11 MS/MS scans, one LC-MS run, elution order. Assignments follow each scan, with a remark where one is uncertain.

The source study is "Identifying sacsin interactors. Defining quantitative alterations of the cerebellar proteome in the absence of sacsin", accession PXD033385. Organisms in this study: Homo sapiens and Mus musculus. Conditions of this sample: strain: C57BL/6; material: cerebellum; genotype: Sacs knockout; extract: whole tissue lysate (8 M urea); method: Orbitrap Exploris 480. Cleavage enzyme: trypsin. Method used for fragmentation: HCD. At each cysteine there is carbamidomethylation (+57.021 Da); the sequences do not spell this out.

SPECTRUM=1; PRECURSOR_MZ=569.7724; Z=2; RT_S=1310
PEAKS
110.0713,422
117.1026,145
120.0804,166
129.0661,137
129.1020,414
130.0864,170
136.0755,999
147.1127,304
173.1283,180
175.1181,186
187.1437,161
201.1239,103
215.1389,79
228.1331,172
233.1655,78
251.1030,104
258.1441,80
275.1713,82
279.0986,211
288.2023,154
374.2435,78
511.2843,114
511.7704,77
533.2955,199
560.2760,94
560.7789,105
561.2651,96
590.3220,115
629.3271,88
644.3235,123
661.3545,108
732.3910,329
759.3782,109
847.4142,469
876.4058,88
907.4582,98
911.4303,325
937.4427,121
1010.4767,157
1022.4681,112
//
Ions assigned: 147.1127 (y1 +K); 533.2955 (y5); 661.3545 (y6 +Q); 732.3910 (y7 +A); 847.4142 (y8 +D); 1010.4767 (y9 +Y); 129.0661 (b2 +GA); 129.1020 (y1-H2O); 130.0864 (y1-NH3); 258.1441 (y5-H2O++); 644.3235 (y6-NH3); 561.2651 (prec-NH3++); 187.1437 (internal TL-CO); 215.1389 (internal TL); 251.1030 (internal YD-CO); 279.0986 (internal YD); 136.0755 (imm(Y))
Best match: GAYDAQGTLS(fo)K
Est. probability: 60%
Also possible: GAYDAQGT(fo)LSK (30%)
The doubt is over which residue is modified.

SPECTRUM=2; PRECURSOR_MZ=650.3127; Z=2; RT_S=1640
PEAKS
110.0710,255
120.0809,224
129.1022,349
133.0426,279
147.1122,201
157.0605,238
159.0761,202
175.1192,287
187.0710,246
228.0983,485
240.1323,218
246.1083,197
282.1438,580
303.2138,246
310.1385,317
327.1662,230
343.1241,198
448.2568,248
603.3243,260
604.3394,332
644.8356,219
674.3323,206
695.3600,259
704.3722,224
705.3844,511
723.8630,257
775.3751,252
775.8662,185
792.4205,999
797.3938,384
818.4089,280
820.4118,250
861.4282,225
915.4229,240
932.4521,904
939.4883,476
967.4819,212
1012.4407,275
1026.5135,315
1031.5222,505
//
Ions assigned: 175.1192 (y1 +R); 604.3394 (y6); 705.3844 (y7 +T); 792.4205 (y8 +S); 939.4883 (y9 +F); 246.1083 (b3 +SSA); 157.0605 (b2-H2O); 228.0983 (b3-H2O); 343.1241 (b4-H2O); 120.0809 (imm(F))
Best match: SSAS(fo)FSTTAVSAR
Est. probability: 90%
Also possible: none
Share of listed intensity explained: 31%
Bond coverage: 6 of 12
Protein: Syntaxin-binding protein 1 (STXBP1, P61764)
Residues: 506-518
Stretches of unproven order: S1-A3, T8-A12

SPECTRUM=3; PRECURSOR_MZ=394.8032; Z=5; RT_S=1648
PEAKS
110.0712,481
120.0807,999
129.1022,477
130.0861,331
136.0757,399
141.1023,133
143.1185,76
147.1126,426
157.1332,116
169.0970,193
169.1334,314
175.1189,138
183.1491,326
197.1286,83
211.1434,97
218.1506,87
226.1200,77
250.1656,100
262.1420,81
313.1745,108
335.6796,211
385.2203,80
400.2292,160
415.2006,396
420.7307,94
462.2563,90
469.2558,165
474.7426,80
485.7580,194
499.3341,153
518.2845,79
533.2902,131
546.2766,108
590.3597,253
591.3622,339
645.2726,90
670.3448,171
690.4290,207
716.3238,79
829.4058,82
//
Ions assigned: 147.1126 (y1 +K); 262.1420 (y2 +D); 462.2563 (y4 +SL); 533.2902 (y5 +A); 385.2203 (y7++ +VH); 420.7307 (y8++ +A); 469.2558 (y9++ +P); 313.1745 (y9+++); 670.3448 (b6); 335.6796 (b6++); 129.1022 (y1-H2O); 130.0861 (y1-NH3); 141.1023 (internal PA-CO); 169.0970 (internal PA); 110.0712 (imm(H)); 120.0807 (imm(F))
Best match: ARHHPADFTPAVHASLDK
Est. probability: 90%
Also possible: none
Share of listed intensity explained: 51%
Bond coverage: 8 of 17
Protein: Globin domain-containing protein (Q8BPF4)
Residues: 111-128
Specificity: one end was not made by the enzyme
Stretches of unproven order: A1-A6, D7-T9, V12-H13, S15-L16

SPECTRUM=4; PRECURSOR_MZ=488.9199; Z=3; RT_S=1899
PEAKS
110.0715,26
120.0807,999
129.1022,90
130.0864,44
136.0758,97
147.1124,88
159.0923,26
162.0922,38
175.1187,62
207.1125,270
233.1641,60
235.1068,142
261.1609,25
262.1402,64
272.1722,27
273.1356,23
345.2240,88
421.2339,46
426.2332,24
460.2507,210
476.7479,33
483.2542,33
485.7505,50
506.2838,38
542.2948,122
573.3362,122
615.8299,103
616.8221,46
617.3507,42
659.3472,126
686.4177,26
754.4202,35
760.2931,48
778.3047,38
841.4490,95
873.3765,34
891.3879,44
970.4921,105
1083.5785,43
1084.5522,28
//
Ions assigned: 147.1124 (y1 +K); 262.1402 (y2 +D); 617.3507 (y5 +NKL); 754.4202 (y6 +H); 841.4490 (y7 +S); 421.2339 (y7++); 970.4921 (y8 +E); 485.7505 (y8++); 1083.5785 (y9 +L); 542.2948 (y9++); 615.8299 (y10++ +F); 659.3472 (y11++ +S); 235.1068 (b2 +FS); 129.1022 (y1-H2O); 130.0864 (y1-NH3); 476.7479 (y8-H2O++); 207.1125 (a2); 483.2542 (prec-NH3+++); 233.1641 (internal FL-CO); 261.1609 (internal FL); 110.0715 (imm(H)); 120.0807 (imm(F))
Best match: FSFLESHNKLDK
Est. probability: 99%
Also possible: none
Share of listed intensity explained: 72%
Bond coverage: 9 of 11
Specificity: one end was not made by the enzyme
Stretches of unproven order: N8-L10

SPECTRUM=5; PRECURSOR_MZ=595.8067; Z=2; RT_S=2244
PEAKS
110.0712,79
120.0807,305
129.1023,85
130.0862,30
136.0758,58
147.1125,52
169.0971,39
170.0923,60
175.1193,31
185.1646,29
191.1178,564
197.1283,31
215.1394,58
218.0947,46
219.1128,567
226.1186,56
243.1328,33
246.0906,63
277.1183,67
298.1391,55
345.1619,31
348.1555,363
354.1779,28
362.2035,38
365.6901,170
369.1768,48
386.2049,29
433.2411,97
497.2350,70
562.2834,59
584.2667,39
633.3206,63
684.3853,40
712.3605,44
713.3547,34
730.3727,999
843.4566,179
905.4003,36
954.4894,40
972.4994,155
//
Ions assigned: 147.1125 (y1 +K); 362.2035 (y3 +QS); 433.2411 (y4 +A); 562.2834 (y5 +E); 633.3206 (y6 +A); 730.3727 (y7 +P); 365.6901 (y7++); 843.4566 (y8 +L); 972.4994 (y9 +E); 219.1128 (b2 +AF); 348.1555 (b3 +E); 129.1023 (y1-H2O); 130.0862 (y1-NH3); 712.3605 (y7-H2O); 954.4894 (y9-H2O); 191.1178 (a2); 169.0971 (internal PA); 215.1394 (internal EL-CO); 243.1328 (internal EL); 277.1183 (internal FE); 298.1391 (internal PAE); 369.1768 (internal PAEA); 497.2350 (internal PAEAQ); 584.2667 (internal PAEAQS); 120.0807 (imm(F))
Best match: AFELPAEAQSK
Est. probability: 99%
Also possible: none
Share of listed intensity explained: 87%
Bond coverage: 8 of 10
Protein: Pyruvate dehydrogenase E1 component subunit beta, mitochondrial (Pdhb, Q9D051)
Residues: 209-219
Specificity: one end was not made by the enzyme
Stretches of unproven order: A1-F2, Q9-S10

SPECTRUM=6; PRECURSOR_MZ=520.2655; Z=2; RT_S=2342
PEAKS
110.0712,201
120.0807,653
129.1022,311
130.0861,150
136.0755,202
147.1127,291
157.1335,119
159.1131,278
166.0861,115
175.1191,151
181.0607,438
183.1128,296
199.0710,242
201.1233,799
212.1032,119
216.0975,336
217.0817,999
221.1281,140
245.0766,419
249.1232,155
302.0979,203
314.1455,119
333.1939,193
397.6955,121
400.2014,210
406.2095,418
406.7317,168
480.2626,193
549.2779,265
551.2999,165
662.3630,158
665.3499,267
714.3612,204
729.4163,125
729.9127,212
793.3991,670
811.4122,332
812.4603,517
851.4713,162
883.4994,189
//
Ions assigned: 400.2014 (y3 +HLM); 714.3612 (y6 +NTV); 811.4122 (y7 +P); 406.2095 (y7++); 793.3991 (y7-H2O); 397.6955 (y7-NH3++); 201.1233 (a2); 549.2779 (internal PNTVH); 662.3630 (internal PNTVHL); 110.0712 (imm(H))
Best match: EVPNTVHLM
Est. probability: 60%
Also possible: none

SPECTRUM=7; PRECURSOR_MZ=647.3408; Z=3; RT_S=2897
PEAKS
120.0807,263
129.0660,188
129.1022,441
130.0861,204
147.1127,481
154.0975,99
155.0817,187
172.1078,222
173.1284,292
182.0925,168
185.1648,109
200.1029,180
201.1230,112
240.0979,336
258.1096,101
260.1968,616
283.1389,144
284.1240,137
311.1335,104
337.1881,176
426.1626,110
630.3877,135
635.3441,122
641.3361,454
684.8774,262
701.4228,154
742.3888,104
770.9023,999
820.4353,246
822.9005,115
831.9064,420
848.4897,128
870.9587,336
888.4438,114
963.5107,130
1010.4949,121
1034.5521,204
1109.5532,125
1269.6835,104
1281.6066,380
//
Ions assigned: 147.1127 (y1 +K); 260.1968 (y2 +L); 1269.6835 (y11); 635.3441 (y11++); 684.8774 (y12++ +V); 742.3888 (y13++ +D); 770.9023 (y14++ +G); 820.4353 (y15++ +V); 870.9587 (y16++ +T); 200.1029 (b2 +QA); 129.1022 (y1-H2O); 130.0861 (y1-NH3); 182.0925 (b2-H2O); 283.1389 (b3-H2O); 284.1240 (b3-NH3); 831.9064 (b16-H2O++); 888.4438 (b17-H2O++); 172.1078 (a2); 641.3361 (prec-H2O+++); 155.0817 (internal PG); 173.1284 (internal TV-CO); 201.1230 (internal TV)
Best match: QATVGDVNT(fo)DRPGLLDLK
Est. probability: 35%
Also possible: none

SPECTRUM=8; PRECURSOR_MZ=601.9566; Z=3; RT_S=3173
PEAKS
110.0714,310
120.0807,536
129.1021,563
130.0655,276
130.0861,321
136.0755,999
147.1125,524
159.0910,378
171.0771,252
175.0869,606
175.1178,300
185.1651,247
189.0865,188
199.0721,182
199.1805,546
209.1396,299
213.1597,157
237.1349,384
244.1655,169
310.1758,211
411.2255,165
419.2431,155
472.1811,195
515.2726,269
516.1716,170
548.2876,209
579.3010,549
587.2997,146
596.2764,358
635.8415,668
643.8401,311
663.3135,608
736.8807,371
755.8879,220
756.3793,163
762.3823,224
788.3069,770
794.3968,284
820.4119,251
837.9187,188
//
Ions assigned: 147.1125 (y1 +K); 310.1758 (y2 +Y); 411.2255 (y3 +T); 515.2726 (y8++); 579.3010 (y9++ +Q); 635.8415 (y10++ +L); 736.8807 (y11++ +W(ox)); 794.3968 (y12++ +D); 837.9187 (y13++ +S); 129.1021 (y1-H2O); 130.0861 (y1-NH3); 199.0721 (b2-H2O); 516.1716 (b4-H2O); 189.0865 (a2); 596.2764 (prec-NH3+++); 136.0755 (imm(Y)); 159.0910 (imm(W))
Best match: ESDW(ox)LQYRDLATYK
Est. probability: 75%
Also possible: none

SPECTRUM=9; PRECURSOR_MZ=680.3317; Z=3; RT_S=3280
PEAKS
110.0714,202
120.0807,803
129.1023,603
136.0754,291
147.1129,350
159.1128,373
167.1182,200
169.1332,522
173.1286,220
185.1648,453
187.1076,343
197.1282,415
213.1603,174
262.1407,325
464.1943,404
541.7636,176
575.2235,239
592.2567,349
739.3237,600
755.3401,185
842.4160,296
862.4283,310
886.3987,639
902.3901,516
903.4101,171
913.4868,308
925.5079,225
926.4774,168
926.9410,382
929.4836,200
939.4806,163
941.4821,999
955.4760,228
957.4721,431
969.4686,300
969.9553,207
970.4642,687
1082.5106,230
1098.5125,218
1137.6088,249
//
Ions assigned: 147.1129 (y1 +K); 262.1407 (y2 +D); 464.1943 (y4 +SD); 592.2567 (y5 +Q); 739.3237 (y6 +F); 886.3987 (y7 +F); 1082.5106 (y9 +PV); 541.7636 (y9++); 862.4283 (y15++); 926.9410 (y16++ +E); 970.4642 (y17++ +S); 187.1076 (b2 +VS); 957.4721 (b9); 129.1023 (y1-H2O); 575.2235 (y5-NH3); 939.4806 (b9-H2O); 159.1128 (a2); 929.4836 (a9); 169.1332 (internal PV-CO); 197.1282 (internal PV); 120.0807 (imm(F))
Best match: VSEGP(ox)RPFAPVFFQSDDK
Est. probability: 30%
Also possible: VSEGPRP(ox)FAPVFFQSDDK (30%); VSEGPRPFAP(ox)VFFQSDDK (10%)
The doubt is over which residue is modified.

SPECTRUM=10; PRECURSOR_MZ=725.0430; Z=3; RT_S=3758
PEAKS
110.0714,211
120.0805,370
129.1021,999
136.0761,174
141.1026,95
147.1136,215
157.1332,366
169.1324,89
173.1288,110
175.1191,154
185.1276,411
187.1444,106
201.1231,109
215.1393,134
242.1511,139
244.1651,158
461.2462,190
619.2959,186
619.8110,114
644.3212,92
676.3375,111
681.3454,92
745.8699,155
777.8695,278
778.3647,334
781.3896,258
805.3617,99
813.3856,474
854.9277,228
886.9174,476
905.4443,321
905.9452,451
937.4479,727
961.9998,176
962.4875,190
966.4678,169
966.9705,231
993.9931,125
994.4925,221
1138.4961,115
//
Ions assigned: 175.1191 (y1 +R); 461.2462 (y4 +TNA); 619.2959 (y11++); 777.8695 (y14++ +GM(ox)I); 813.3856 (y15++ +A); 886.9174 (y16++ +F); 937.4479 (y17++ +T); 993.9931 (y18++ +I); 185.1276 (b2 +AL); 745.8699 (y14-CH4SO++); 781.3896 (y15-CH4SO++); 854.9277 (y16-CH4SO++); 905.4443 (y17-CH4SO++); 157.1332 (a2); 187.1444 (internal IT-CO); 215.1393 (internal IT); 120.0805 (imm(F)); 136.0761 (imm(Y)); 778.3647 (y14++ 13C); 905.9452 (y17-CH4SO++ 13C); 994.4925 (y18++ 13C)
Best match: ALITFAGM(ox)IPYRTSGDTNAR with an M+2 precursor
Est. probability: 90%
Also possible: none
Share of listed intensity explained: 64%
Bond coverage: 8 of 19
Protein: Nuclear pore complex protein Nup93 (Nup93, Q8BJ71)
Residues: 791-810
Stretches of unproven order: A1-L2, G7-I9, P10-D16, T17-A19

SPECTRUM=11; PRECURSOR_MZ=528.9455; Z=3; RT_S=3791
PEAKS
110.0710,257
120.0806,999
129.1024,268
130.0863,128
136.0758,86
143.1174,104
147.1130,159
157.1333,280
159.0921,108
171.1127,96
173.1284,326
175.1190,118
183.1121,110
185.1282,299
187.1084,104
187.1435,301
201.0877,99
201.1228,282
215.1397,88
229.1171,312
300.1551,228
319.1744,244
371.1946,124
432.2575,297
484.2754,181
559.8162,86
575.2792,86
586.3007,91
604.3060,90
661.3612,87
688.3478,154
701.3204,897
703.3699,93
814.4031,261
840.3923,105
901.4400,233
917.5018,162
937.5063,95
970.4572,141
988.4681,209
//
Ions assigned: 175.1190 (y1 +R); 319.1744 (y3 +SG); 432.2575 (y4 +L); 604.3060 (y6 +GD); 701.3204 (y7 +D(-h2o)); 814.4031 (y8 +L); 901.4400 (y9 +S); 988.4681 (y10 +S); 185.1282 (b2 +LA); 484.2754 (b5 +VEA); 586.3007 (y6-H2O); 970.4572 (y10-H2O); 157.1333 (a2); 300.1551 (internal AVE); 371.1946 (internal AVEA)
Best match: LAVEALSSLD(-h2o)GDLSGR
Est. probability: 75%
Also possible: LAVEALSSLDGD(-h2o)LSGR (15%)
The doubt is over which residue is modified.
Protein: Creatine kinase B-type (Ckb, Q04447)
Residues: 157-172